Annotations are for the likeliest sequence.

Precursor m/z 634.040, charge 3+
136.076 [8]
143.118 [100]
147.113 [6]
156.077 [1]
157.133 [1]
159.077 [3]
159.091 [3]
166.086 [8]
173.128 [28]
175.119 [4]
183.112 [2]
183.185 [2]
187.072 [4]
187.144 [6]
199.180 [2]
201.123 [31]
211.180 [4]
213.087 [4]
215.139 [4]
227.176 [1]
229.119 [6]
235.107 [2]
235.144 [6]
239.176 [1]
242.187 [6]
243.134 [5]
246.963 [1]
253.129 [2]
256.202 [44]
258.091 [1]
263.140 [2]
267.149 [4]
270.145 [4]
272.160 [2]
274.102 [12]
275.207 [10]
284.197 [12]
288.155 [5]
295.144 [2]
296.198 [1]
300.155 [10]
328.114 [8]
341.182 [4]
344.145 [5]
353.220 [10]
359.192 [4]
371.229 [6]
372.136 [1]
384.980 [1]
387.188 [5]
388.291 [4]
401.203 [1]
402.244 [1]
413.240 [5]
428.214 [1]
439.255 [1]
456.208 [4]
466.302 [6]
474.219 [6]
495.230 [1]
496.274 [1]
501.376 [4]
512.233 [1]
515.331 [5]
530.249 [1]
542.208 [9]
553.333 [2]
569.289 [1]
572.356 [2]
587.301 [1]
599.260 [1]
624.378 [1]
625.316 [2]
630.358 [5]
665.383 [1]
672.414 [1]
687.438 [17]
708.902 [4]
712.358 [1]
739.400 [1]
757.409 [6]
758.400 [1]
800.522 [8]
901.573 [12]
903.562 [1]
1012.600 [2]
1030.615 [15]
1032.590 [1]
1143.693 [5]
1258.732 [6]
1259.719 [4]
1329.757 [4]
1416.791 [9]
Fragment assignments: a1+ = 143.118 | a2+ = 256.202 | internal LS = 201.123 | internal LS-CO = 173.128 | y6+ = 687.438 | y9+ = 1030.615 | y8+ = 901.573 | internal SAD = 274.102 | b2+ = 284.197 | internal ADI = 300.155 | y2+ = 275.207 | b3-H2O+ = 353.220 | y13+ = 1416.791 | y7+ = 800.522 | b7+ = 757.409 | internal LK = 242.187 | internal DI = 229.119 | y11+ = 1258.732 | b3+ = 371.229 | b4-H2O+ = 466.302 | internal TI-CO = 187.144 | y1+ = 147.113 | internal IGEI = 413.240 | internal ISAD = 387.188 | internal SIS = 288.155 | internal IE = 243.134 | y10+ = 1143.693 | internal SIS-H2O = 270.145 | y4+ = 501.376 | y3+ = 388.291 | internal TI = 215.139 | y12+ = 1329.757 | internal AD = 187.072 | internal SISA = 359.192 | y13++ = 708.902 | internal SA = 159.077 | b5-H2O+ = 553.333 | y9-H2O+ = 1012.600 | internal ISA = 272.160 | y10++ = 572.356 | internal IL-CO = 199.180 | internal LS-H2O = 183.112 | internal ETIG = 401.203 | b7-H2O+ = 739.400 | internal IL = 227.176 | y12++ = 665.383 | b6-H2O+ = 624.378
Peptide call: [Carbamidomethyl]-ILSISADIETIGEILKK
Estimated confidence: leaning
Other possibilities: none in contention

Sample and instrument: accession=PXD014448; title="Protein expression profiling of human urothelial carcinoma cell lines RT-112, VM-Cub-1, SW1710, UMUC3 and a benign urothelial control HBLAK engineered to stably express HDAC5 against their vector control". The sample comes from Homo sapiens. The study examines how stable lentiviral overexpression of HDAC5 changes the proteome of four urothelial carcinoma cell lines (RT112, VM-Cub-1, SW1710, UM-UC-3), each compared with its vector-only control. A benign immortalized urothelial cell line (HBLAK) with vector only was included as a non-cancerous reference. Recorded for this sample: strain: RT-112; material: cultured cells; genotype: empty vector control; health: urothelial carcinoma; medium: DMEM GlutaMAX with 10% fetal calf serum. The proteins were cleaved with trypsin. Instrument = Q Exactive; fragmentation = HCD.